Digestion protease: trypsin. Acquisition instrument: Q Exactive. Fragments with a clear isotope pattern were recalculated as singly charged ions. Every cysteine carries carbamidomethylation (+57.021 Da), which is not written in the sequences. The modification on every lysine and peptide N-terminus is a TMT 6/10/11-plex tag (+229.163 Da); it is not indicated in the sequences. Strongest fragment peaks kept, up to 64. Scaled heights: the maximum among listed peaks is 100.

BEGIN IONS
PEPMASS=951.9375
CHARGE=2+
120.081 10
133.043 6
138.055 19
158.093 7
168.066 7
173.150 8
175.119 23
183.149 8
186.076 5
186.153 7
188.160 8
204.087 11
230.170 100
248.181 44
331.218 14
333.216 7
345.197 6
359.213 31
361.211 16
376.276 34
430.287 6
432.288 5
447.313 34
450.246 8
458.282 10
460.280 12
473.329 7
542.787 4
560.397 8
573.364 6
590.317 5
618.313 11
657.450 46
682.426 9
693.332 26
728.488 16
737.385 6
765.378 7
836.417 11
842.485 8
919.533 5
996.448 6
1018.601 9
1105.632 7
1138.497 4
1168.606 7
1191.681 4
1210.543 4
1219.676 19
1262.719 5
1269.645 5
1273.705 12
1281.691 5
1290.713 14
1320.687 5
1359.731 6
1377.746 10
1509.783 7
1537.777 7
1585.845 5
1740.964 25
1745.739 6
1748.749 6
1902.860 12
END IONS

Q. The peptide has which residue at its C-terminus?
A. R = arginine.

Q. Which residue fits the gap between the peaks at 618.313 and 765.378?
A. A gap of 147.065 fits phenylalanine (F), residue mass 147.068.

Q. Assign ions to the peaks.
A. {"120.08": "imm(F)", "133.04": "imm(C(cam))", "158.09": "y1-NH3", "175.12": "y1", "230.17": "whole tag", "331.22": "a1", "359.21": "b1", "430.29": "a2", "450.25": "y3", "458.28": "b2", "590.32": "a3", "618.31": "b3", "693.33": "y5", "737.39": "a4", "765.38": "b4", "836.42": "b5", "996.45": "b6", "1138.50": "y9", "1210.54": "b8", "1902.86": "p"}

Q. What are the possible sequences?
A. EVCFACVDNEQFR
Conf.: very strong